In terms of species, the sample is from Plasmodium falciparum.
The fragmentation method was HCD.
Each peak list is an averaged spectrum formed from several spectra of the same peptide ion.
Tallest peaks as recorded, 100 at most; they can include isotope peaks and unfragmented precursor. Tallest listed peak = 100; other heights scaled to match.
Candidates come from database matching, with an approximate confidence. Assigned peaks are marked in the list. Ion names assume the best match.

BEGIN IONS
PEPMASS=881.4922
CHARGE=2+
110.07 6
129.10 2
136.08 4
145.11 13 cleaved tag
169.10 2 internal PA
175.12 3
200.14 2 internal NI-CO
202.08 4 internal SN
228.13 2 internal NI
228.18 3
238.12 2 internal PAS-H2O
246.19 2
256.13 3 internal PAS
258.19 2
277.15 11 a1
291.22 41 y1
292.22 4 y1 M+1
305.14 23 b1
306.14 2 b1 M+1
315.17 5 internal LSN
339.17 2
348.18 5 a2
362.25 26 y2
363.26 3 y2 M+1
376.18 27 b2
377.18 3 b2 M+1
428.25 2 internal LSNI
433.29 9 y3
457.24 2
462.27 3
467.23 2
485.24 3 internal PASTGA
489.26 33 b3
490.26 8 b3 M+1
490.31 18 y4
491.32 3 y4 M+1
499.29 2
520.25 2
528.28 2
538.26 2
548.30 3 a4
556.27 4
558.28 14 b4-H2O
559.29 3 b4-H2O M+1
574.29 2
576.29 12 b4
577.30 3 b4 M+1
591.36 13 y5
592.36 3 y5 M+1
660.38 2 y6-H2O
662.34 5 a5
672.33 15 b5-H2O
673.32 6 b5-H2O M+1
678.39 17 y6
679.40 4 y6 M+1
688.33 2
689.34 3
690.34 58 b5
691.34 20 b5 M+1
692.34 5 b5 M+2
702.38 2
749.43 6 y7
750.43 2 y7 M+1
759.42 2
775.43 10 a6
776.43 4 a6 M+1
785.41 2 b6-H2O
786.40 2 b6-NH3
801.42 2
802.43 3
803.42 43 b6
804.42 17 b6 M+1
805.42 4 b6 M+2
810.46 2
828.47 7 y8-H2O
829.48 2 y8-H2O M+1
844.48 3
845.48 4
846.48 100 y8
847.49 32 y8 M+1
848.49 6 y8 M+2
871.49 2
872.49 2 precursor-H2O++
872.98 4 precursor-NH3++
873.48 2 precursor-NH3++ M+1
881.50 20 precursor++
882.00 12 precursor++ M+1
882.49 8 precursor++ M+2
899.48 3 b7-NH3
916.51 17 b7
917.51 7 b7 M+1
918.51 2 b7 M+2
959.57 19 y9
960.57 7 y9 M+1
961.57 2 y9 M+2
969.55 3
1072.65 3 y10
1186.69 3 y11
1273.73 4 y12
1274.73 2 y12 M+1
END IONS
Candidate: (itraq4)-C(cam)ALSNIIPASTGAAK(itraq4)
Match confidence: firm, 99%
PTMs: an iTRAQ 4-plex tag on the N-terminus, carbamidomethylation on C1 and an iTRAQ 4-plex tag on K15
Formula: C70[13C]6H132N20[15N]2O23S
Calculated monoisotopic mass: 1760.9698 Da
Order taken from the database: none